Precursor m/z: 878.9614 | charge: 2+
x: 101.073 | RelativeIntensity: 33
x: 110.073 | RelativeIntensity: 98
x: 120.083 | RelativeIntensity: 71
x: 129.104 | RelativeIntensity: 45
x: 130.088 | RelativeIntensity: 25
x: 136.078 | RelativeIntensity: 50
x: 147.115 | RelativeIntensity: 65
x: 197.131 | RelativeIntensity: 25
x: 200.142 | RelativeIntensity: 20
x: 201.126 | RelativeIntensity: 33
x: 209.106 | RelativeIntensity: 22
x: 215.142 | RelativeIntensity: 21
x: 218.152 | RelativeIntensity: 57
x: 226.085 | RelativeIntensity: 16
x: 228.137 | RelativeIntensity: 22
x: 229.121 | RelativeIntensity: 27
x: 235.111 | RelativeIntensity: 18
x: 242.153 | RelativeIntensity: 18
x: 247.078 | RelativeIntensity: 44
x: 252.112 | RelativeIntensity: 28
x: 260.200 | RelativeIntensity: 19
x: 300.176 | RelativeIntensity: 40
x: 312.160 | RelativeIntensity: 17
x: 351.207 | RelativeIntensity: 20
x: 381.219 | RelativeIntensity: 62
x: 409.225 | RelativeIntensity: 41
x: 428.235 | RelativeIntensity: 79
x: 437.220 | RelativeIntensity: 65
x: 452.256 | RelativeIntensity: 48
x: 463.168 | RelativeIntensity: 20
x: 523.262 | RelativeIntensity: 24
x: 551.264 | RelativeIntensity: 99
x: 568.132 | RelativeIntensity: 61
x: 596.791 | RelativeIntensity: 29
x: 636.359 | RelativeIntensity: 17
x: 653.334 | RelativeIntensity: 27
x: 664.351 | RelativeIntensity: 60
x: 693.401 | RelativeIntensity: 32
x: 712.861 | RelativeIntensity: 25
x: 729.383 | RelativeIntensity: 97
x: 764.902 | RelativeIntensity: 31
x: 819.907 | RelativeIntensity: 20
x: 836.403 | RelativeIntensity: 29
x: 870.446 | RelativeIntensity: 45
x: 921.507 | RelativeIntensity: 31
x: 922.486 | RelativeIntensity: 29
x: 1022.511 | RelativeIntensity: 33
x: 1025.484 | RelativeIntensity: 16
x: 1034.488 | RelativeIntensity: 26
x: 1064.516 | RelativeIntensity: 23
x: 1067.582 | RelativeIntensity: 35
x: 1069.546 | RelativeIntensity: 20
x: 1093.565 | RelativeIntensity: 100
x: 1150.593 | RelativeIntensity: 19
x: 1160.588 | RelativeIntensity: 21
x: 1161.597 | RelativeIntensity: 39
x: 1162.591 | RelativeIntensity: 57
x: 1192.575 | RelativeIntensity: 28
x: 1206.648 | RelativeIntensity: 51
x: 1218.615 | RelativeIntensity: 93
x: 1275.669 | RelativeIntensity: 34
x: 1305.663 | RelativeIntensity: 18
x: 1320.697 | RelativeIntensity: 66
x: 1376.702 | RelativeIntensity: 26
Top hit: DLAHNIGDLDQLAYAK
Probability correct: 99%
Also possible: none
Calculated monoisotopic mass: 1755.8792 Da
Error: +16.5 ppm
Backbone bonds with an ion: 12 of 15
Neutral mass: 1755.908 Da
Matched peaks:
101.073  imm Q
110.073  imm H
129.104  y1-H2O
130.088  y1-NH3
136.078  imm Y
147.115  y1
200.142  y2-H2O
201.126  a2
209.106  internal AH
218.152  y2
228.137  internal NI
229.121  b2
235.111  internal AY
242.153  internal QL
252.112  internal HN
381.219  y3
409.225  a4
437.220  b4
452.256  y4
551.264  b5
596.791  b11 2+
636.359  a6
653.334  b12 2+
664.351  b6
693.401  y6
729.383  y13 2+
764.902  y14 2+
836.403  b8
870.446  parent-NH3 2+
1064.516  b10
1093.565  y10
1192.575  b11
1206.648  y11
1305.663  b12
1320.697  y12
1376.702  b13

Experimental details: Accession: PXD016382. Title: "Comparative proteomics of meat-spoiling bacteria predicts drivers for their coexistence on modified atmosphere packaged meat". Sample details: material: bacterial cells; medium: meat simulation medium; time: exponential growth phase. Cleavage enzyme: trypsin. Instrument and fragmentation method: Q Exactive HF-X, HCD.